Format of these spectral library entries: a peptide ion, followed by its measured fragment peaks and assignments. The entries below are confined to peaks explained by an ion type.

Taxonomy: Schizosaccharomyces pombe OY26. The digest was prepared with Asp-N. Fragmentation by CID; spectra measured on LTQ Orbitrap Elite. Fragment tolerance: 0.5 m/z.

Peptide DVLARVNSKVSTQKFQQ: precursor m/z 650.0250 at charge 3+
532.81	38	b10-H2O^2
542.03	75	b10^2
550.21	19	y4
611.70	75	y16^3
764.08	29	b14^2
768.34	14	b7
779.40	26	y6
780.49	13	y6 iso1
837.57	28	b15^2
849.44	12	y7-NH3
855.46	19	b8
866.37	54	y7
867.71	100	y15^2
901.78	83	b16^2
965.49	24	y8
966.45	13	y8 iso1
983.45	17	b9
984.56	12	b9 iso1
Certainty: confident

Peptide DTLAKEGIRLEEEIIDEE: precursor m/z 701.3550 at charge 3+
259.14	2	y2-H2O
374.25	4	y3-H2O
392.11	5	y3
393.20	2	y3 iso1
487.31	3	y4-H2O
505.10	4	y4
614.05	3	b11^2
743.11	14	b13^2
799.67	71	b14^2
856.26	100	b15^2
913.74	44	b16^2
978.45	48	b17^2
Certainty: confident